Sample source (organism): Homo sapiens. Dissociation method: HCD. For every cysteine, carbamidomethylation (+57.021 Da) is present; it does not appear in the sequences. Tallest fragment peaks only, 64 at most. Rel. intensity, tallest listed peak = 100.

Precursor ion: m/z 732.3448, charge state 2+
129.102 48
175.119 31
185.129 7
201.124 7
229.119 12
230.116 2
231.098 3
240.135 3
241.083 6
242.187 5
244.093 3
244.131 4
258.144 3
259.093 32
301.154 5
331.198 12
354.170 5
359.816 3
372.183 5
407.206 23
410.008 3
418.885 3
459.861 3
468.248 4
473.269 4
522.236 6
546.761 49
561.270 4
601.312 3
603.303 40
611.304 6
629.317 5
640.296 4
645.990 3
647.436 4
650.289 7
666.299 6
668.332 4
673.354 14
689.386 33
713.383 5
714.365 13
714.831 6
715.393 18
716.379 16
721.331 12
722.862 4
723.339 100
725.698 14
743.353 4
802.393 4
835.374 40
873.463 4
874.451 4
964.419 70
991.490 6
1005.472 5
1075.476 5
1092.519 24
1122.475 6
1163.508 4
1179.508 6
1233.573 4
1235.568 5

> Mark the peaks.
723.339 is parent-H2O 2+, 964.419 is y8, 546.761 is y9 2+, 603.303 is y10 2+, 835.374 is y7, 259.093 is b2, 175.119 is y1, 1092.519 is y9, 407.206 is y3, 721.331 is y6, 650.289 is y5, 611.304 is b5-H2O, 522.236 is y4, 241.083 is b2-H2O, 242.187 is internal-IK, 629.317 is b5, 1075.476 is y9-NH3, 354.170 is b3-H2O, 743.353 is b6, 240.135 is internal-KE-H2O, 258.144 is internal-KE, 244.093 is internal-EN, 231.098 is a2

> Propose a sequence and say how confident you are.
#1 EEIKENAQDTMR, probability 99%

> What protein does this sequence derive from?
Torsin-1A-interacting protein 2 (TOR1AIP2, Q8NFQ8), residues 197 to 208.

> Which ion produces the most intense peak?
m/z 723.339 = parent-H2O 2+; the whole peptide after loss of water.

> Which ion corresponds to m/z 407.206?
That peak, m/z 407.206, is y3: the last 3 residues (TMR), charge 1+.

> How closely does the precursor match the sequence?
The theoretical m/z is 732.3434, which gives an error of +1.9 ppm.